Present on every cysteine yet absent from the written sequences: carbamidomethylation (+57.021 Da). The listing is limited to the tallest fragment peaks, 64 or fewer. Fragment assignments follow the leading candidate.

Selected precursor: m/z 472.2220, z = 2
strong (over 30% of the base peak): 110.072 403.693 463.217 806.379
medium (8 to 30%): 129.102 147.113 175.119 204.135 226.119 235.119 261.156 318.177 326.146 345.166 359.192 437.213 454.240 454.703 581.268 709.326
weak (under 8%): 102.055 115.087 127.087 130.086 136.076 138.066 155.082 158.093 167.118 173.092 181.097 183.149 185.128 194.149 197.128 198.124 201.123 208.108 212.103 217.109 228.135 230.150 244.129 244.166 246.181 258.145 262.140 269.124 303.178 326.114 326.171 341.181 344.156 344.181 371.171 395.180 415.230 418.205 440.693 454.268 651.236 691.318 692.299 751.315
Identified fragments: 110.072 is imm(H) | 136.076 is imm(Y) | 158.093 is y_1-NH3 | 175.119 is y_1 | 198.124 is internal-PQ-CO | 217.109 is b_2-H2O | 226.119 is internal-PQ | 235.119 is b_2 | 345.166 is b_3-H2O | 395.180 is y_6-NH3²⁺ | 403.693 is y_6²⁺ | 418.205 is y_3 | 463.217 is parent-H2O²⁺ | 581.268 is y_4 | 692.299 is y_5-NH3 | 709.326 is y_5 | 751.315 is b_6-H2O | 806.379 is y_6
Potential peptides:
#1 HPQYNQ(+0.98)R	leaning, 75%
#2 HPQYN(+0.98)QR	doubtful, 20%

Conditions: Derived from Homo sapiens. Sample details: material: saliva; clinical group: healthy; fraction: 7. Protease used: trypsin. Fragmentation = HCD.